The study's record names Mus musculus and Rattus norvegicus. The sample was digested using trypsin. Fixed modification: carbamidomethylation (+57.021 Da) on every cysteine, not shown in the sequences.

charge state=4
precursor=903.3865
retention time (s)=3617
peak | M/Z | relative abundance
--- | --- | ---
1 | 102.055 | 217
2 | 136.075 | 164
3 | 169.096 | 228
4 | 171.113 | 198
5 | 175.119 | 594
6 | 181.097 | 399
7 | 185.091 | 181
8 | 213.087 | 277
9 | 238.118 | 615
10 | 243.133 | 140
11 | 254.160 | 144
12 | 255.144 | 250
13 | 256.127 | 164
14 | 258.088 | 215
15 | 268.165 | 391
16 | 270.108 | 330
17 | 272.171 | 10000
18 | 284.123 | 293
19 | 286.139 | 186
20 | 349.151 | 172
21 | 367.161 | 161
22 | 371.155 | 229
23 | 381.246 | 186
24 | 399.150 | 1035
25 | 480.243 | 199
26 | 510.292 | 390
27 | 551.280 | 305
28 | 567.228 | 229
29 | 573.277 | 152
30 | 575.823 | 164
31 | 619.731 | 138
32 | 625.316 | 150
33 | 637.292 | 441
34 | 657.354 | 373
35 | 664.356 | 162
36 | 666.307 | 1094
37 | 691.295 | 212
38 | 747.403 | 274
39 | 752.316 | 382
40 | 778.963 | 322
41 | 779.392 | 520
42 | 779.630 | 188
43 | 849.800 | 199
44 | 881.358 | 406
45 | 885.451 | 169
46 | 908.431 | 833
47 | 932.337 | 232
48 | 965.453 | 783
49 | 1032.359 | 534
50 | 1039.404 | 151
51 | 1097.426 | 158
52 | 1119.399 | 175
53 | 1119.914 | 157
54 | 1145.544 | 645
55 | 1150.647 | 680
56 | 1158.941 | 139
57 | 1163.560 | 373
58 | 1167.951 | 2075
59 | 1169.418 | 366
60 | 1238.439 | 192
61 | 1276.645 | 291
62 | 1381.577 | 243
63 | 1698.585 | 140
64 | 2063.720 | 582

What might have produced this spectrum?
DPGEPAVLEGPTLPCCYGRGEEESEEDSYDPR
Confidence in the match: secure, 99%

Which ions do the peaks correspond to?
{"102.055": "imm. E", "136.075": "imm. Y", "169.096": "int PA", "171.113": "int AV", "175.119": "y1", "185.091": "a2", "213.087": "b2", "238.118": "int GPT-H2O", "243.133": "int LE", "254.160": "y2-H2O", "255.144": "y2-NH3", "256.127": "int GPT", "258.088": "int PC", "268.165": "int PAV", "270.108": "b3", "272.171": "y2", "284.123": "int PGE", "371.155": "a4", "381.246": "int PAVL", "399.150": "b4", "510.292": "int PAVLE", "551.280": "int PGEPAV", "637.292": "y5", "666.307": "b7", "752.316": "y6", "778.963": "y19(3+)", "779.392": "b8", "881.358": "y7", "908.431": "b9", "965.453": "b10", "1039.404": "y17(2+)", "1097.426": "y9", "1145.544": "b12-H2O", "1158.941": "y19-H2O(2+)", "1163.560": "b12", "1167.951": "y19(2+)", "1276.645": "b13"}

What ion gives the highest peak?
m/z 272.171 represents y2, namely the last 2 residues (PR), charge 1+.